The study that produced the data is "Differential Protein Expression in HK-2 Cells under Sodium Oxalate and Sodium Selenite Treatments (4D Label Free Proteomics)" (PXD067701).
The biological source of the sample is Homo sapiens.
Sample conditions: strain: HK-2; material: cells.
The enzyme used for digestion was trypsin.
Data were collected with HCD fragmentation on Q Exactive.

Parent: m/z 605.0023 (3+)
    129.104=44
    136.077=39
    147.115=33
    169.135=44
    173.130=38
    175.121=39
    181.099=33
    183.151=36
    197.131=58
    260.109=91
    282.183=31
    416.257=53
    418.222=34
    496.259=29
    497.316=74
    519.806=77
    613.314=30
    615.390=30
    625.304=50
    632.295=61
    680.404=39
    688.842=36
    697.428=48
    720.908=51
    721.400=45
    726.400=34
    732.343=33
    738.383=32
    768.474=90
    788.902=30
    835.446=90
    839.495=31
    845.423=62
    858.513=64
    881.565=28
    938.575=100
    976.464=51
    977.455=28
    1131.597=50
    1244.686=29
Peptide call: VC(+57.02)LPVISAENWKPATK
Conf.: 0.90
Monoisotopic mass: 1811.9604 Da
Precursor error: +13.6 ppm
Peptide ends: one end was not made by the enzyme
Residues whose order the peaks leave open: V1-C2, P4-V5, S7-K12, P13-T15
Labelled peaks: {"y1-18": 129.10, "y1": 147.12, "b2": 260.11, "y4": 416.26, "y13^2": 720.91, "y10": 1131.60, "y11": 1244.69}